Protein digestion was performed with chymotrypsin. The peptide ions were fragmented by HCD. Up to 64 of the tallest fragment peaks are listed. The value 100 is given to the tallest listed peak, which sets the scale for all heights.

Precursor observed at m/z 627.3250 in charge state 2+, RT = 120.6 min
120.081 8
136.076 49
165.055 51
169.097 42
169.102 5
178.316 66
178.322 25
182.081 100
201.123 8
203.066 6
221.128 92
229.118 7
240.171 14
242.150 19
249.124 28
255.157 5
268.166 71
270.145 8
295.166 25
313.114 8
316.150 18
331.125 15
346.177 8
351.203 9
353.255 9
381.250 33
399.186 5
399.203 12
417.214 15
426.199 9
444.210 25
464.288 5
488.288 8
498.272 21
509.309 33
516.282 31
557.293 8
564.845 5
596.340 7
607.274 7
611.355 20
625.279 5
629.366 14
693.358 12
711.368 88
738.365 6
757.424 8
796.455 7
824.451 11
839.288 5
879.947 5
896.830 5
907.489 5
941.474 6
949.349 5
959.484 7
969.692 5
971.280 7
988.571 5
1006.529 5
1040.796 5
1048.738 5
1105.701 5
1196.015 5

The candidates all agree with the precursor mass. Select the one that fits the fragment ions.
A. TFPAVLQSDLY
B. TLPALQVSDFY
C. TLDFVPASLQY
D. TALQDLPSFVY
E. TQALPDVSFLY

Answer: A, TFPAVLQSDLY. The b and y ions that match come to 11 for A, 1 for B, 1 for C, 1 for D and 3 for E.

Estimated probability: 99%
Fragment matches: 120.08 imm. F, 136.08 imm. Y, 182.08 y1, 221.13 a2, 249.12 b2, 268.17 internal-PAV, 295.17 y2, 313.11 internal-QSD-H2O, 316.15 internal-SDL, 331.13 internal-QSD, 346.18 b3, 381.25 internal-PAVL, 399.20 b4-H2O, 417.21 b4, 444.21 internal-LQSD, 488.29 a5, 498.27 b5-H2O, 509.31 internal-PAVLQ, 516.28 b5, 596.34 internal-PAVLQS, 607.27 y5-H2O, 611.36 b6-H2O, 625.28 y5, 629.37 b6, 738.37 y6, 757.42 b7, 941.47 b9-H2O, 959.48 b9